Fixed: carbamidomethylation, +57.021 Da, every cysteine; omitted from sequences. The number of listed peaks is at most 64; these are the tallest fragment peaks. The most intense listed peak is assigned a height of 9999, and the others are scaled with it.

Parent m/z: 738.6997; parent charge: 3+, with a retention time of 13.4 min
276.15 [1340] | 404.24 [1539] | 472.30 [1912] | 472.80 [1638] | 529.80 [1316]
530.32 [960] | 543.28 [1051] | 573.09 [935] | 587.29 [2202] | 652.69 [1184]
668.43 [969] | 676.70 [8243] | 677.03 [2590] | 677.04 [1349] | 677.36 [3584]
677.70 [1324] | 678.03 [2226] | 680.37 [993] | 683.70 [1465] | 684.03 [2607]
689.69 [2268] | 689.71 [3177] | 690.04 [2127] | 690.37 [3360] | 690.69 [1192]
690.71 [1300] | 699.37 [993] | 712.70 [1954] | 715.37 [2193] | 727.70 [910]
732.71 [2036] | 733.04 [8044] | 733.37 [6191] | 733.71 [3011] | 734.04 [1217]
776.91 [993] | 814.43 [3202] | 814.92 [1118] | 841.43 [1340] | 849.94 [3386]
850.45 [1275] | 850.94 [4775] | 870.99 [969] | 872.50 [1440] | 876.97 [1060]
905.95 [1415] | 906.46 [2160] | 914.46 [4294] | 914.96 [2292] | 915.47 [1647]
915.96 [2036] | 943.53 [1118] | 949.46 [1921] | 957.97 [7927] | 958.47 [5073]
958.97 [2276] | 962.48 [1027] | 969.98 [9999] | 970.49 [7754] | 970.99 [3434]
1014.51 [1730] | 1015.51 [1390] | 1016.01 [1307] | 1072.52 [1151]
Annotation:
969.98 b18^2
676.70 y18^3
733.04 precursor-H2O^3
957.97 y17^2
914.46 y16^2
849.94 y15^2
814.43 y14^2
689.71 b19^3
587.29 b6
472.30 y8^2
1014.51 y18^2
404.24 y3
872.50 y7
276.15 y2
529.80 y9^2
1072.52 y19^2
943.53 y8
Candidate: ADLSEAANRNNDALRQAKQE - 99%
Modified residues: none; Formula: C88H148N32O35; Precursor error: -0.5 ppm; Intensity explained: 39%; Backbone bonds with an ion: 12 of 19; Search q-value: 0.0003; Protein: Vimentin (VIM, P08670); Protein positions: 296-315; Protein's organism: Homo sapiens; Order not shown by the fragments: A7-N11, L14-A17

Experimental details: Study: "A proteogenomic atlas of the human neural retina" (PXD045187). The biological material was derived from Homo sapiens. Recorded for this sample: material: neural retina; clinical group: healthy (no visual impairment). Proteins were proteolysed with chymotrypsin. Mass spectrometer: timsTOF Pro 2. Fragment tolerance: 0.5 m/z.